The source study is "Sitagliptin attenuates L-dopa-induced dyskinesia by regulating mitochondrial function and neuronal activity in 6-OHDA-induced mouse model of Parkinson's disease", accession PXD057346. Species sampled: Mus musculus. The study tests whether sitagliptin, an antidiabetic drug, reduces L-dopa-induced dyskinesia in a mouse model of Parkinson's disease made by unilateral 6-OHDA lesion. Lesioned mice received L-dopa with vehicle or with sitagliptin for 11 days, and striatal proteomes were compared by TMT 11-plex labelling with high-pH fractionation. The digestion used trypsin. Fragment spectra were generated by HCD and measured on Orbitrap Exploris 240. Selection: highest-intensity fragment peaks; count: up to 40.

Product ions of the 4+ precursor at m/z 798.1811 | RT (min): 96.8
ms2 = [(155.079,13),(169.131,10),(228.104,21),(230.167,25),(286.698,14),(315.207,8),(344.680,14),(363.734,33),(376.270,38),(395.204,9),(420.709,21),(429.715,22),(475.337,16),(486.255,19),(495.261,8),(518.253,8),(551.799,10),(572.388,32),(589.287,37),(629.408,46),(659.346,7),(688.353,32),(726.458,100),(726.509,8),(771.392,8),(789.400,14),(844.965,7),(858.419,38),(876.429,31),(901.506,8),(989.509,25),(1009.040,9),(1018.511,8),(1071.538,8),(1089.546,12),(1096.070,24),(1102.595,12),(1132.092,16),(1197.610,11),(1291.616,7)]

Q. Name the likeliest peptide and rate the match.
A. [TMT6plex]-AGC[Carbamidomethyl]AVTSLLASELTK[TMT6plex]DDAMAPGPVK[TMT6plex] 99%

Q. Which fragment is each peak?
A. internal PG (155.079); cleaved tag (230.167); y3++ (286.698); y4++ (315.207); y5++ (363.734); y1 (376.270); y2 (475.337); b3 (518.253); y3 (572.388); b4 (589.287); y4 (629.408); internal K[TMT6plex]DDA (659.346); b5 (688.353); y5 (726.458); b6-H2O (771.392); b6 (789.400); b7-H2O (858.419); b7 (876.429); b8 (989.509); y15++ (1009.040); b17++ (1096.070); b9 (1102.595)

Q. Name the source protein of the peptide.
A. Protein diaphanous homolog 1 (Diaph1, O08808), residues 1208 to 1232.

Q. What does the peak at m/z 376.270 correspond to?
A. m/z 376.270 = y1; the last residue (K), charge 1+.